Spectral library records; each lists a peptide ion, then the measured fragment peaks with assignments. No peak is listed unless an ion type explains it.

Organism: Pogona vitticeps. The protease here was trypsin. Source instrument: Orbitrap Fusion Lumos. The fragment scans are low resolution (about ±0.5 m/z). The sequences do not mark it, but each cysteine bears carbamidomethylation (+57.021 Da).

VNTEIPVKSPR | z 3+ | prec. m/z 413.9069
186.20 2 a2+
214.17 5 b2+
272.19 3 y2+
342.24 28 y6++ or y3-NH3+
359.18 6 y3+
398.86 15 y7++
487.33 12 y4+
513.95 11 y9++
533.41 2 b10++
562.18 18 y10-H2O++ or y10-NH3++
570.98 12 y10++
586.44 5 y5+
683.44 100 y6+
796.53 13 y7+
925.53 9 y8+
P(correct): 99%

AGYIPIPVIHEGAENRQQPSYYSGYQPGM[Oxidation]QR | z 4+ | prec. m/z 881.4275
292.21 27 b3+
302.71 3 y5++
377.32 9 a4+
405.29 5 b4+
604.43 17 y5+
732.41 5 y6+
867.22 7 y22+++
952.52 4 y8+
964.34 11 y25-H2O+++
970.02 100 y25+++
987.50 4 b18++
1008.03 11 y26+++
1019.35 13 b28-H2O+++
1040.41 38 y27+++
1077.84 9 y28+++
1138.73 4 y19++
1167.32 18 y20++
1202.53 6 y10+
1231.82 17 y21++
1300.35 33 y22++
1314.88 6 b24++
1356.85 13 y23++
1406.39 4 y24++
1454.51 37 y25++
1549.69 4 y13+
P(correct): 98%

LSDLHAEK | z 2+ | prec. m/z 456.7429
173.24 12 a2+
201.21 9 b2+
276.28 10 y2+
316.25 6 b3+
347.29 9 y3+
356.83 9 y6++
400.24 25 y7++
484.32 15 y4+
548.35 86 b5-H2O+
566.40 13 b5+
597.38 18 y5+
637.41 5 b6+
712.40 50 y6+
766.45 9 b7+
781.44 8 y7-H2O+
799.41 100 y7+
P(correct): 99%

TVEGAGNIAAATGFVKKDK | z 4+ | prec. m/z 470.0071
173.40 38 a2+
201.39 22 b2+
440.38 22 b5-H2O+
497.56 71 y9++
515.52 19 b6+
518.48 26 y4+
532.85 100 y10++
568.37 86 y11++
611.36 31 b7-H2O+
617.57 24 y5+
629.40 42 b7+
742.48 18 b8+
764.52 17 y6+
821.54 31 y7+
922.53 30 y8+
993.64 15 y9+
P(correct): 99%

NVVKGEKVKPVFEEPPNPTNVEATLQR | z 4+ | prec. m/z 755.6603
186.17 28 a2+
214.25 27 b2+
313.24 21 b3+
517.42 24 y4+
561.04 23 b15+++
564.93 25 y10++
588.43 43 y5+
670.55 23 y12++
717.46 86 y6+
727.47 38 a7+ or b13++
751.11 38 precursor-H2O++++
783.59 26 y14++ or b14-H2O++
792.67 96 b14++
816.48 54 y7+
826.58 22 a8+
889.37 22 b16++
912.53 36 y8-H2O+ or y16-H2O++
921.28 91 y16++
930.52 100 y8+
937.60 41 b17-H2O++
946.75 96 b17++
982.56 29 b9+
1014.48 26 y9-NH3+
1031.51 35 y9+
1036.67 20 b19-H2O++
1110.69 28 y10-H2O+
1128.67 57 y10+
1197.43 44 y21++
1583.87 44 b14+
P(correct): 99%

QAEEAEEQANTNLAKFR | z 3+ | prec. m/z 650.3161
172.13 12 a2+
200.17 12 b2+
312.18 27 b3-NH3+
329.22 10 b3+
425.44 11 y7++ or y11-H2O+++
440.25 14 b4-H2O+
450.35 17 y3+
482.46 13 y8++
511.22 16 b5-H2O+
518.00 27 y9++
521.43 31 y4+
582.05 27 y10++
634.45 21 y5+
640.31 29 b6-H2O+
644.65 100 precursor-H2O+++
646.61 31 y11++
658.27 9 b6+
711.10 58 y12++
746.58 65 y13++
748.51 29 y6+
769.33 24 b7-H2O+
811.13 34 y14++
849.52 45 y7+
875.66 44 y15++
897.33 22 b8-H2O+
911.18 24 y16++
946.56 19 y8-NH3+
963.55 62 y8+
1017.59 19 y9-NH3+
1034.59 62 y9+
1145.61 11 y10-NH3+
1162.62 22 y10+
1291.65 16 y11+
P(correct): 99%